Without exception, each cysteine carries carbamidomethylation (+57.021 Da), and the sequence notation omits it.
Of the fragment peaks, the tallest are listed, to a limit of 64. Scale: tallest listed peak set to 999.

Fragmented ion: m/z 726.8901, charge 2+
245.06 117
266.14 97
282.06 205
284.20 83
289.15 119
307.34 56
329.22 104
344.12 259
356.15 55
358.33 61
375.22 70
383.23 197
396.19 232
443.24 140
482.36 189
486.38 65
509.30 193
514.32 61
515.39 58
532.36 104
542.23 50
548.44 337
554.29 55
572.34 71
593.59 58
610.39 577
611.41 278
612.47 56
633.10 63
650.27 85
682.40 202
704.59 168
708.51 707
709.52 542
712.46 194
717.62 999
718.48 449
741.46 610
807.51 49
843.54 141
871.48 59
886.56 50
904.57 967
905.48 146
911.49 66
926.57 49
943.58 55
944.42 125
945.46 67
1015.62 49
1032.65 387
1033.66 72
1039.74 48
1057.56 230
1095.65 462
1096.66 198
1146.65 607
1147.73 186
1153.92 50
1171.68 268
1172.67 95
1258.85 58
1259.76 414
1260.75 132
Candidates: {"GK(+8)LNQYMTLNPR(+10)": 0.99}
PTMs: a heavy SILAC label on K2 and a heavy SILAC label on R12
Molecular formula: C50[13C]12H103N13[15N]6O18S
Calculated mass: 1451.7674 Da
Error: -1.2 ppm
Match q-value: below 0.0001
Protein match: Citrate synthase (citZ, A0A0H3K8Z0)
Protein positions: 65-76
Protein's organism: Staphylococcus aureus
Neutral mass: 1451.766 Da
Stretches of unproven order: G1-K2, P11-R12
Fragment annotation: b3-H2O+ (289.15), b3+ (307.34), y3+ (396.19), y4+ (509.30), b5-NH3+ (532.36), y5+ (610.39), y5+ isotope (611.41), b6+ (712.46), parent-H2O++ (717.62), y6+ (741.46), b7+ (843.54), y7-H2O+ (886.56), y7+ (904.57), y7+ isotope (905.48), b8-H2O+ (926.57), b8+ (944.42), b8+ isotope (945.46), y8-NH3+ (1015.62), y8+ (1032.65), y8+ isotope (1033.66), b9-H2O+ (1039.74), b9+ (1057.56), y9+ (1146.65), y9+ isotope (1147.73), b10+ (1171.68), b10+ isotope (1172.67), y10+ (1259.76), y10+ isotope (1260.75)

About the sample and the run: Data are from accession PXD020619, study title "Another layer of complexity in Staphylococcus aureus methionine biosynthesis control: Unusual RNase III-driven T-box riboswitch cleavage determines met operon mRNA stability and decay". Material from Staphylococcus aureus subsp. aureus str. Newman was analysed. The sample: strain: Newman; material: cells; medium: chemically defined medium without methionine; treatment: methionine addition after methionine deprivation; dose: 10 mM methionine. Enzymatic digestion was performed using trypsin. Expect fragment mass errors of up to 0.5 m/z.